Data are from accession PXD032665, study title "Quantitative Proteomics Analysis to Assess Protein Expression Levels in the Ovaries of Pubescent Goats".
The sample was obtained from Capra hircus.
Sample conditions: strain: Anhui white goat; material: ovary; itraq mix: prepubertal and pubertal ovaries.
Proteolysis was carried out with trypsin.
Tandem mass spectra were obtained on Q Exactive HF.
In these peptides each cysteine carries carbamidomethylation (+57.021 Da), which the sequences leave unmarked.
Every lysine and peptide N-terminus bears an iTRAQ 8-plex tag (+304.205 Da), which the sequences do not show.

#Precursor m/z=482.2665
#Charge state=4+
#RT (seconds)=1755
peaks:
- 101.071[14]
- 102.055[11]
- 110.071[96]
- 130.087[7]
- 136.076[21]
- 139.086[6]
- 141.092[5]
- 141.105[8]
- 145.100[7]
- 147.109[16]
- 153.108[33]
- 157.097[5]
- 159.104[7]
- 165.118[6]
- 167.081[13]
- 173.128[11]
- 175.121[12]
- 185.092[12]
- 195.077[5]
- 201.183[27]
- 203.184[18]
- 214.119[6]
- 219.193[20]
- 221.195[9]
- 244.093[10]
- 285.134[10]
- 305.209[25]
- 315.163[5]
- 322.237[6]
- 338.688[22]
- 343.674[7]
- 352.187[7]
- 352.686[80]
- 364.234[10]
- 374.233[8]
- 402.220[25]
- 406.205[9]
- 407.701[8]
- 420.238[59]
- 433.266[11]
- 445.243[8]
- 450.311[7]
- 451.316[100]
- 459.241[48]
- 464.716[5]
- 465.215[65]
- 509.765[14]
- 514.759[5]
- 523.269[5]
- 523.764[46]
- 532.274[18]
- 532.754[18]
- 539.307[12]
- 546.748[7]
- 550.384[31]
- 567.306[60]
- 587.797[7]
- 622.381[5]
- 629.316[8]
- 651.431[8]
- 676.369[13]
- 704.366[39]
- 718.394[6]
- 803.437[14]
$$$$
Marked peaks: 451.316: y1, 550.384: y2, 651.431: y3, 420.238: b1, 567.306: b2, 704.366: b3, 352.686: b3²⁺, 803.437: b4, 402.220: b4²⁺, 459.241: b5²⁺, 523.764: b6²⁺, 587.797: b7²⁺, 514.759: b6-H2O²⁺, 629.316: b8-H2O²⁺, 539.307: a2, 676.369: a3, 214.119: int. VN, 244.093: int. NE, 285.134: int. FH, 101.071: Q immonium, 102.055: E immonium, 110.071: H immonium, 305.209: intact tag
Leading candidate: DFHVNEQTTVK
Match confidence: confident, 99%
Elemental formula: C71[13C]14H136N22[15N]2O26 | Monoisotopic mass: 1925.0468 Da | Precursor error: -5.1 ppm | Bond coverage: 10 of 10 | Precursor neutral mass: 1925.037 Da | Stretches of unproven order: none